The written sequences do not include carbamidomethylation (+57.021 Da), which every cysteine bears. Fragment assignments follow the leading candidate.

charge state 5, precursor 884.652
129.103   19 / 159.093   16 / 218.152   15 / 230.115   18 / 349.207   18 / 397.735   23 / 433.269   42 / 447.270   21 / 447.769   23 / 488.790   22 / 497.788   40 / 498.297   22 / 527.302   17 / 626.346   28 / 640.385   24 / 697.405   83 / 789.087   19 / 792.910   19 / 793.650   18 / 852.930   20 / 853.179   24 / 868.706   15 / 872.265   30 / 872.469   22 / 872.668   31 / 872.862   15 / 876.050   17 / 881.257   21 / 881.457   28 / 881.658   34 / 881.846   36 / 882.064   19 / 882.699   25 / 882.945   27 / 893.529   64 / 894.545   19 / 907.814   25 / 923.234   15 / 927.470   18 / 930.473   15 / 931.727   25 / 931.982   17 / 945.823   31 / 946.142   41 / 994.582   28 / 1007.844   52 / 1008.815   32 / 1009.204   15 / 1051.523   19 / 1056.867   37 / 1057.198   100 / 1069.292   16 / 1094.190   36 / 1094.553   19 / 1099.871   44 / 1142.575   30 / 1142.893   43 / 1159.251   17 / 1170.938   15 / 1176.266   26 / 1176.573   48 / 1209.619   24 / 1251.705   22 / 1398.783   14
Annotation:
m/z 218.152: y2 +AK
m/z 945.823: y24 3+
m/z 1007.844: y25 3+ +W
m/z 1056.867: y26 3+ +F
m/z 1099.871: y27 3+ +E
m/z 1142.575: y28 3+ +Q
m/z 1176.266: y29 3+ +T
m/z 527.302: b4
m/z 640.385: b5 +L
m/z 697.405: b6 +G
m/z 349.207: b6 2+
m/z 397.735: b7 2+ +P
m/z 893.529: b8 +V
m/z 447.270: b8 2+
m/z 994.582: b9 +T
m/z 497.788: b9 2+
m/z 1251.705: b11 +QE
m/z 626.346: b11 2+
m/z 792.910: b13 2+ +FW
m/z 129.103: y1-H2O
m/z 488.790: b9-H2O 2+
m/z 881.257: prec-NH3 5+
m/z 159.093: W immonium
m/z 447.769: b8 2+ iso1
m/z 881.457: prec-NH3 5+ iso1
m/z 881.658: prec-NH3 5+ iso2
m/z 1057.198: y26 3+ iso1
Proposed sequence: LREQLGPVTQEFWDNLEKETEGLRQEM[Oxidation]SKDLEEVKAK (high)
PTMs: oxidation on M27
Monoisotopic mass: 4418.2064 Da
Source protein: Apolipoprotein A-I (APOA1, P02647)
Measured neutral mass: 4418.224 Da

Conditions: Material from Homo sapiens was analysed. Proteolysis was carried out with trypsin. Fragmentation: HCD.